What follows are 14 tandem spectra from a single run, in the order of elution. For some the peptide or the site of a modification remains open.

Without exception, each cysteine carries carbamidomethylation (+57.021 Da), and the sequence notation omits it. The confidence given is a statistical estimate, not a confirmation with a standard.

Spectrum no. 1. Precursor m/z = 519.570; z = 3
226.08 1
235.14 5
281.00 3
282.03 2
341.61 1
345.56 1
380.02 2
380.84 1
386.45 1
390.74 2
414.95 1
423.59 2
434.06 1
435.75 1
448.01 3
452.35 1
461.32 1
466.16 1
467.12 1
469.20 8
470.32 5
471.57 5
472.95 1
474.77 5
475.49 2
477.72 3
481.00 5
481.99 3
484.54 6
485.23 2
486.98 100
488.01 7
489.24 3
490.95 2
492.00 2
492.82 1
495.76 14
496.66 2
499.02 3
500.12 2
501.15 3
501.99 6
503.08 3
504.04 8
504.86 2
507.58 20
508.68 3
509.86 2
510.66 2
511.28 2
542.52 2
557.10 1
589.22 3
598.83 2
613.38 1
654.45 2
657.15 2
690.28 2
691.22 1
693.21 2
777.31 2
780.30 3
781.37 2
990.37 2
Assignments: y4++ = 235.14; b8-H3PO4++ = 423.59; y4 = 469.20; p-H3PO4+++ = 486.98; b10-H3PO4++ = 495.76; b9++ = 501.15; b5 = 589.22; y7 = 780.30; b10-H3PO4 = 990.37
Putative IDs:
1. RTSEDTSS(ph)GSPPKK (70%)
2. RTSEDTSSGS(ph)PPKK (30%)
The fragments leave the site open.

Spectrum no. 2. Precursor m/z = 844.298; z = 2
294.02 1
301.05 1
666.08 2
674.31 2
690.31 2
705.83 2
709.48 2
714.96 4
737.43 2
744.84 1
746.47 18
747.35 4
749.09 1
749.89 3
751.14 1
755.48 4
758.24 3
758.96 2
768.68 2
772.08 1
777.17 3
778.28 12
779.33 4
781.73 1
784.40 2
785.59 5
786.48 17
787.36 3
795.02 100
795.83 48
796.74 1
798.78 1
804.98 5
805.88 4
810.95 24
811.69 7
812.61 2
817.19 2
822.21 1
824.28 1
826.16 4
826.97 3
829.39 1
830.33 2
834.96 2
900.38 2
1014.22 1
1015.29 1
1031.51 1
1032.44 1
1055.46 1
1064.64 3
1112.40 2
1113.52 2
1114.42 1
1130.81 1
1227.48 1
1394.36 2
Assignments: y6 = 674.31; b5-H3PO4 = 690.31; y7-NH3 = 786.48; p-H3PO4++ = 795.02; y8 = 900.38
Putative IDs:
1. RHS(ph)CS(ph)PEPEEGSR (90%)
Formula: C59H96N22O30P2S
Theoretical neutral mass: 1686.5859 Da
Matched intensity: 37%
Bonds covered: 2 of 12

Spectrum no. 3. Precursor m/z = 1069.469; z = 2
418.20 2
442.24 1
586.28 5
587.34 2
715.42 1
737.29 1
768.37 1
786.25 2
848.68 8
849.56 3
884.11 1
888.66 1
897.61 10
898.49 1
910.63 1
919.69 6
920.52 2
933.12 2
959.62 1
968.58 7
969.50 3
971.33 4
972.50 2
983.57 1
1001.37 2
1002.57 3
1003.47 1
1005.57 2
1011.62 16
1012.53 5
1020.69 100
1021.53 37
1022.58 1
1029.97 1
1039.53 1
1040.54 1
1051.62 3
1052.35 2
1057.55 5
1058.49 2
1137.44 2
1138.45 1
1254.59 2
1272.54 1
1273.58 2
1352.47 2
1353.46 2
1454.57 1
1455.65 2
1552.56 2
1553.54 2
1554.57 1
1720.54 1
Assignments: y4 = 418.20; y6 = 586.28; y6 isotope = 587.34; y18-H3PO4++ or y17++ = 848.68; y18++ = 897.61; y20-H3PO4++ = 919.69; y19++ = 933.12; y20++ = 968.58; b11 = 1001.37; p-H3PO4++ = 1020.69; y11-H3PO4 = 1039.53; y11 = 1137.44; y11 isotope = 1138.45; b16-H3PO4 = 1454.57; b16 = 1552.56; b16 isotope = 1553.54
Putative IDs:
1. SDAAPAASDSKPSS(ph)AEPAPSSK (40%)
2. SDAAPAASDSKPS(ph)SAEPAPSSK (30%)
3. SDAAPAAS(ph)DSKPSSAEPAPSSK (25%)
The fragments leave the site open.

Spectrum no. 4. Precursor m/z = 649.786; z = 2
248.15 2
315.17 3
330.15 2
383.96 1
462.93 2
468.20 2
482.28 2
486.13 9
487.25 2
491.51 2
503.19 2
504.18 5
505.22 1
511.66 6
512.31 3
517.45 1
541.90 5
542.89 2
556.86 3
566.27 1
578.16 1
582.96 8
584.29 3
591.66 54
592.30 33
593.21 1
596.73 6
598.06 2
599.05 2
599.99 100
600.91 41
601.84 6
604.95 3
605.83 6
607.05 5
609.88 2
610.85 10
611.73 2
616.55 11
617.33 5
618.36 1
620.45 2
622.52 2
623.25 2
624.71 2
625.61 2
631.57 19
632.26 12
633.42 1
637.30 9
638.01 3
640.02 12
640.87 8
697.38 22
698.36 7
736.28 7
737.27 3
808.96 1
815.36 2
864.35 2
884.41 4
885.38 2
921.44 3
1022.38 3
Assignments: y5-NH3 = 486.13; y5-NH3 isotope = 487.25; b5-H3PO4 = 504.18; b5-H3PO4 isotope = 505.22; y10++ = 511.66; y6-NH3 = 582.96; y6 = 599.99; y7 = 697.38; y7 isotope = 698.36; y10 = 1022.38
Putative IDs:
1. EFTGS(ph)PPPSATK (98%)
Formula: C54H84N13O22P
Theoretical neutral mass: 1297.5591 Da
Matched intensity: 33%
Bonds covered: 3 of 11

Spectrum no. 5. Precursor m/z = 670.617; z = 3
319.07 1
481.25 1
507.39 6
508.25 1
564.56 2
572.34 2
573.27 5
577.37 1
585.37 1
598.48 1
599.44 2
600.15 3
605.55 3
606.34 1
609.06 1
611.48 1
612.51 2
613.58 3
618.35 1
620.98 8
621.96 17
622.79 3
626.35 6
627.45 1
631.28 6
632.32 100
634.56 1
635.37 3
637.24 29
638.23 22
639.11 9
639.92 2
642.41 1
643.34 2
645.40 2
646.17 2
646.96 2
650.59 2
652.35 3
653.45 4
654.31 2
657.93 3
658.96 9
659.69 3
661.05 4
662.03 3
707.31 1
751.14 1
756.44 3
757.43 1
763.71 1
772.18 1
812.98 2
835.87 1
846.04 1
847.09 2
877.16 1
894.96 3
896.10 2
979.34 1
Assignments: y12++ = 756.44; b14-H2O++ = 894.96
Putative IDs:
1. EQKLS(ph)TDDLKT(ph)EEEGK (75%)
2. EQKLST(ph)DDLKT(ph)EEEGK (20%)
The fragments leave the site open.

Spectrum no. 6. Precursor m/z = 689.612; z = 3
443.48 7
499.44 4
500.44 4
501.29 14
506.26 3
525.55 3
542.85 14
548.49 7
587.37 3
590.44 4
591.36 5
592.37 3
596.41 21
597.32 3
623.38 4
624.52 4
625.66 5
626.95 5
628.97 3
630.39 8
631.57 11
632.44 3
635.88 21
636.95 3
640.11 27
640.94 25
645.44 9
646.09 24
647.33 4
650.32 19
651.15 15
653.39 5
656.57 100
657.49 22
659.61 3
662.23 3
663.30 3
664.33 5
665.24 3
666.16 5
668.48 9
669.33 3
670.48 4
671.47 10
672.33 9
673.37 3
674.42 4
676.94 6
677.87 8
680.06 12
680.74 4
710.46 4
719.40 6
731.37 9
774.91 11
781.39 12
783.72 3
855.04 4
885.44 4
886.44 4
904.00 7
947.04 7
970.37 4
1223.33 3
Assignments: y4 = 501.29; b5 = 506.26; y5 = 630.39; p-H3PO4+++ = 656.57; b6 = 666.16; b13-H3PO4++ = 670.48; y6 = 731.37; b14-H2O++ = 774.91; y13++ = 781.39; y16++ = 947.04; b11 = 1223.33
Putative IDs:
1. SSPAYCTS(ph)SSDITEPEQK (25%)
2. SSPAYCTSS(ph)SDITEPEQK (25%)
3. SSPAYCTSSS(ph)DITEPEQK (20%)
4. SSPAYCT(ph)SSSDITEPEQK (15%)
The fragments leave the site open.

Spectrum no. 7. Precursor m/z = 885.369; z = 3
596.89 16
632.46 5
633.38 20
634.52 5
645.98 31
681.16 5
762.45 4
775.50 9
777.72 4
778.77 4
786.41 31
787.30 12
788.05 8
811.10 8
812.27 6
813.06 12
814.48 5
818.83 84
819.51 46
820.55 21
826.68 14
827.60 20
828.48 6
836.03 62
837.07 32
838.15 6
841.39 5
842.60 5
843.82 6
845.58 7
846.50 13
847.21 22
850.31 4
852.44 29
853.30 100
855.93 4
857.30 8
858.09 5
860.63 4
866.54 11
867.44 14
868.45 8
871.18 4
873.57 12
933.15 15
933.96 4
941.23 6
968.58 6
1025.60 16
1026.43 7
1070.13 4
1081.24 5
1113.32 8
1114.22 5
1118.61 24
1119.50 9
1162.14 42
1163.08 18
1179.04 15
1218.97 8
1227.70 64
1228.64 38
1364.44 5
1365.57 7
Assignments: b12++ or y11-H3PO4++ = 596.89; y12-H3PO4++ = 632.46; y11++ or y18+++ = 645.98; y14++ = 775.50; y15++ = 811.10; y23+++ = 818.83; y16-H3PO4++ = 826.68; y16-H2O++ = 866.54; y17++ = 933.15; y18++ = 968.58; y19++ = 1025.60; y22-H3PO4++ = 1113.32; y21++ = 1118.61; y22++ = 1162.14; y23++ = 1227.70
Putative IDs:
1. TVMSGENADEASTAPGHPQDGS(ph)YPR (50%)
2. TVMSGENADEASTAPGHPQDGSY(ph)PR (45%)
The fragments leave the site open.

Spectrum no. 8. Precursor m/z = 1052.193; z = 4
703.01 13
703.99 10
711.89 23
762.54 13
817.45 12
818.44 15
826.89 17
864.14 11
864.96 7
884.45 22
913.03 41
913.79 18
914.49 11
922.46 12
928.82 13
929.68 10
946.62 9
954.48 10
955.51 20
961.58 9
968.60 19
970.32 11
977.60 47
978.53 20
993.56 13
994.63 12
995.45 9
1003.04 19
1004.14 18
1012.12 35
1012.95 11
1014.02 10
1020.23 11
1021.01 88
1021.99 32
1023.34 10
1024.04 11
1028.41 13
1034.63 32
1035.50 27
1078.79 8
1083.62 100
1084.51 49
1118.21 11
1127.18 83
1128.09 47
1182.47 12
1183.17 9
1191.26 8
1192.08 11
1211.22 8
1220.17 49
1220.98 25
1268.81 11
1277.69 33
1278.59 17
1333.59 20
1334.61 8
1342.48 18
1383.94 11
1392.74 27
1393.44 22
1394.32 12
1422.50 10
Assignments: b13++ = 711.89; b14++ = 762.54; b15++ = 826.89; b16++ = 884.45; b17++ or y16++ = 913.03; b18++ = 977.60; b9 = 993.56; b19-H2O++ = 1012.12; b19++ = 1021.01; y19-H3PO4++ = 1034.63; y19++ = 1083.62; y20++ = 1127.18; y22++ = 1220.17; y23++ = 1277.69; y25++ = 1392.74; b13 = 1422.50
Putative IDs:
1. HQPGQESTQQSDVTEDGESPEDPSGTEGQLS(ph)EEEKPEK (50%)
2. HQPGQESTQQSDVTEDGESPEDPS(ph)GTEGQLSEEEKPEK (25%)
3. HQPGQESTQQSDVTEDGESPEDPSGT(ph)EGQLSEEEKPEK (10%)
The fragments leave the site open.

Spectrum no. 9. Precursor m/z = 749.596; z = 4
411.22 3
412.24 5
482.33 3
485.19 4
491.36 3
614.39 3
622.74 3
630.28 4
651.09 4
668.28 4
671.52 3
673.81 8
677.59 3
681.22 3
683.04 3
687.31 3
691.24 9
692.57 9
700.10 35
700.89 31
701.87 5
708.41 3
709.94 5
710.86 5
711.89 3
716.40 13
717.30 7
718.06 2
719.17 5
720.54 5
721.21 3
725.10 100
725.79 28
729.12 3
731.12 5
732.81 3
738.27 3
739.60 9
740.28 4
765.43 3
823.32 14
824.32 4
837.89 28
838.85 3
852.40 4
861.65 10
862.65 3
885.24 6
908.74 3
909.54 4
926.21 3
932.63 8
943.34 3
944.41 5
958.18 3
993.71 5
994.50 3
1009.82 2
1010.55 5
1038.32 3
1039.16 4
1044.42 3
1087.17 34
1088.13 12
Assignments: b6 = 485.19; y21-H3PO4+++ or y20+++ = 692.57; y13++ or y22-H3PO4+++ = 716.40; p-H3PO4++++ = 725.10; b10 = 823.32; b10 isotope = 824.32; y25+++ = 837.89; y26+++ or y16++ = 861.65; y21++ = 1087.17
Putative IDs:
1. AEAAAAPAVAPGPAQPGHVS(ph)PTPATTS(ph)PGEK (50%)
2. AEAAAAPAVAPGPAQPGHVS(ph)PT(ph)PATTSPGEK (15%)
3. AEAAAAPAVAPGPAQPGHVSPT(ph)PATTS(ph)PGEK (10%)
The fragments leave the site open.

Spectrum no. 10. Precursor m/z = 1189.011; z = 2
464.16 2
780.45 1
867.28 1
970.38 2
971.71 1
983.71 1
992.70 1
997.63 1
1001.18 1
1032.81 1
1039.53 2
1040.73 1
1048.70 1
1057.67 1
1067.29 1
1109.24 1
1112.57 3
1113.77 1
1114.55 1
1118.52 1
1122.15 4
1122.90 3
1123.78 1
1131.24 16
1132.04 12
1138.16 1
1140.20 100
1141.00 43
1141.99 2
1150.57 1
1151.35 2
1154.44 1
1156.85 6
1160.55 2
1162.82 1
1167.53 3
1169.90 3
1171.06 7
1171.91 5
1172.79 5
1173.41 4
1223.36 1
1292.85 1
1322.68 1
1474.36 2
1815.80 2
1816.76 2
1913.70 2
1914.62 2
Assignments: b9-H3PO4 = 1039.53; y10 = 1112.57; p-H3PO4++ = 1140.20; b10-H3PO4 = 1167.53; b17-H3PO4 = 1815.80; b17-H3PO4 isotope = 1816.76; b17 = 1913.70; b17 isotope = 1914.62
Putative IDs:
1. IAELEEERS(ph)QGSTSNSDWMK (90%)
Formula: C94H150N27O41PS
Theoretical neutral mass: 2375.9941 Da
Matched intensity: 44%
Bonds covered: 2 of 19

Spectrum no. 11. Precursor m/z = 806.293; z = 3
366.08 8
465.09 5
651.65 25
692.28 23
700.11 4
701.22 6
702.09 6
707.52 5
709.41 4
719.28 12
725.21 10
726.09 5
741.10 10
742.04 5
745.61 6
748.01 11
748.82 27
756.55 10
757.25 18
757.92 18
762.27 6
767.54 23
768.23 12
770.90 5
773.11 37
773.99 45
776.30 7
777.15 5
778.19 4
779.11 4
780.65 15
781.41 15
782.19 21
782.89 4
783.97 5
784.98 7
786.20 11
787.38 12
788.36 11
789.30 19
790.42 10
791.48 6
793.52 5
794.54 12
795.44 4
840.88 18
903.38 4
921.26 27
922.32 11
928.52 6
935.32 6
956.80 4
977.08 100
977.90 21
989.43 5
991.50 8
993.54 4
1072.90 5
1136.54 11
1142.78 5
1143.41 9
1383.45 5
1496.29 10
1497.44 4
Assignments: b11++ = 692.28; b12-H3PO4++ = 700.11; b12++ = 748.82; p-H3PO4+++ = 773.99; y7-NH3 = 776.30; y7-NH3 isotope = 777.15; b6 = 789.30; b6 isotope = 790.42; y7 = 793.52; y8-H2O = 903.38; y8 = 921.26; y8 isotope = 922.32; b17-H3PO4++ = 928.52; b17++ = 977.08; b19-H3PO4++ = 1072.90; b11 = 1383.45; b12 = 1496.29; b12 isotope = 1497.44
Putative IDs:
1. DCGT(ph)CDPGYYNLQSGQGCER (85%)
Formula: C92H138N29O40PS3
Theoretical neutral mass: 2415.8556 Da
Matched intensity: 41%
Bonds covered: 5 of 19

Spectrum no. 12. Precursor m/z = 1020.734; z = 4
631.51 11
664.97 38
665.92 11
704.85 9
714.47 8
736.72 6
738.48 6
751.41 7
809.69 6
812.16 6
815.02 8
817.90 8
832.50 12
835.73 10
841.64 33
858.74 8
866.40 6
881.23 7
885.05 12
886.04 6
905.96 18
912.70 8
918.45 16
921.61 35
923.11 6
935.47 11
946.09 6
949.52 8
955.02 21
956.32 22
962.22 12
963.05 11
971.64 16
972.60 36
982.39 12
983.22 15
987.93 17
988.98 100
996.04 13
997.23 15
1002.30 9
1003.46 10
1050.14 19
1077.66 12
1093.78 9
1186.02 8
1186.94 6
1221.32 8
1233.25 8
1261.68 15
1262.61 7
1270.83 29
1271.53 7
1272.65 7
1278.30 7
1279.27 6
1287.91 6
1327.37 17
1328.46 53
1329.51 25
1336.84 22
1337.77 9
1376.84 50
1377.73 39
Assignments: y12++ = 664.97; y13++ = 714.47; b16-H3PO4++ = 832.50; y17-H3PO4++ = 866.40; y8 = 918.45; b20++ = 1077.66; b23-H3PO4++ = 1186.02; b24-H2O++ = 1261.68; b24++ = 1270.83; b25-H3PO4++ = 1278.30; b25++ = 1327.37; y12 = 1328.46; y12 isotope = 1329.51; b26++ = 1376.84
Putative IDs:
1. IPQEPRPSPEGDPS(ph)PPPPPTPMSALVPDTPPDT(ph)PPALK (25%)
2. IPQEPRPSPEGDPS(ph)PPPPPTPMSALVPDT(ph)PPDTPPALK (20%)
3. IPQEPRPS(ph)PEGDPSPPPPPTPMSALVPDTPPDT(ph)PPALK (15%)
4. IPQEPRPS(ph)PEGDPSPPPPPTPMSALVPDT(ph)PPDTPPALK (10%)
The fragments leave the site open.

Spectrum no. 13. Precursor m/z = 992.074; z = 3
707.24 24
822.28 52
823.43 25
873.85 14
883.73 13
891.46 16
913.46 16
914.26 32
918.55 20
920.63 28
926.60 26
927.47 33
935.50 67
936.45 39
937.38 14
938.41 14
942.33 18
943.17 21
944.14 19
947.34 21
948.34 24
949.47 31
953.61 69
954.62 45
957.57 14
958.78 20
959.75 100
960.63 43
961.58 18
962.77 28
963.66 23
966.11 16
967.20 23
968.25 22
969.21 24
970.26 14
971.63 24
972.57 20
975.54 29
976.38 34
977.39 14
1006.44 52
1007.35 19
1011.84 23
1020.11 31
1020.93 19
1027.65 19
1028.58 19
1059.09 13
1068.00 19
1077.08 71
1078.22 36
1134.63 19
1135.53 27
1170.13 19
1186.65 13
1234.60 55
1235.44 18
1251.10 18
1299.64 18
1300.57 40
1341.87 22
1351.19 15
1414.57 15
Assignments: y6 = 707.24; y7 = 822.28; y7 isotope = 823.43; y16++ = 873.85; y8 = 935.50; y8 isotope = 936.45; b17++ = 949.47; p-H3PO4+++ = 959.75; b19-H3PO4++ = 971.63; y9 = 1006.44; y9 isotope = 1007.35; b19++ = 1020.11; b20++ = 1077.08; b21++ = 1134.63; b22++ = 1170.13; b23++ = 1234.60; b24-H3PO4++ = 1251.10; b26++ = 1414.57
Putative IDs:
1. SEPS(ph)S(ph)PDHGSSAIEQDLAALDAEMTQK (20%)
2. S(ph)EPSS(ph)PDHGSSAIEQDLAALDAEMTQK (15%)
3. SEPSS(ph)PDHGSS(ph)AIEQDLAALDAEMTQK (15%)
4. SEPSS(ph)PDHGS(ph)SAIEQDLAALDAEMTQK (10%)
The fragments leave the site open.

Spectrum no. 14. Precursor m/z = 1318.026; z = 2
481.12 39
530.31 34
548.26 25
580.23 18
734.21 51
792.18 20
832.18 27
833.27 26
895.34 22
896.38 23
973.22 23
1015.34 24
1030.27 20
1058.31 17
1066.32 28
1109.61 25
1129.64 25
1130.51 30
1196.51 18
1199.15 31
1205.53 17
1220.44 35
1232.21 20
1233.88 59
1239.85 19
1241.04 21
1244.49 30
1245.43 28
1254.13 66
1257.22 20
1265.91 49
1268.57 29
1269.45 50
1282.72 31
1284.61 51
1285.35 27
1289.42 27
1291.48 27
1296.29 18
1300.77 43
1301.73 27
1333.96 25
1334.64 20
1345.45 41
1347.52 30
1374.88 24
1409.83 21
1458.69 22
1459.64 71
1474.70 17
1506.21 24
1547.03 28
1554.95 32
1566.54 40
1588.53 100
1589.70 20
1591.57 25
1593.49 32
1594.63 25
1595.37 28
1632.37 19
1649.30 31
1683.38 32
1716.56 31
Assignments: y4 = 481.12; y5 = 580.23; b7-H3PO4 = 734.21; b7 = 832.18; y7 = 895.34; b9-H2O = 1030.27; y10 = 1244.49; y10 isotope = 1245.43; p-H3PO4++ = 1269.45; y11 = 1345.45; y12 = 1458.69; b14 = 1593.49; b14 isotope = 1594.63; y14 = 1716.56
Putative IDs:
1. (ac)-S(ph)GSYDEASEEITDSFWEVGNYK (55%)
2. (ac)-SGS(ph)YDEASEEITDSFWEVGNYK (30%)
The fragments leave the site open.

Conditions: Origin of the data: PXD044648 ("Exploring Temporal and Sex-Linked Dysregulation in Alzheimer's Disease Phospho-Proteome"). Derived from Mus musculus. Hippocampus lysed in 2% SDS with protease/phosphatase inhibitors, FASP digestion with LysC/trypsin, C18 desalting, TiO2 phosphopeptide enrichment; 300 ng injected, randomized; NanoAcquity UPLC with Orbitrap Elite LC-MS/MS. Recorded for this sample: material: hippocampus; time: 9 months of age; extract: TiO2-enriched phosphopeptides. The peptides result from digestion with trypsin. Acquisition: CID on LTQ Orbitrap Elite. Fragments were measured at unit resolution, so match them within 0.5 m/z.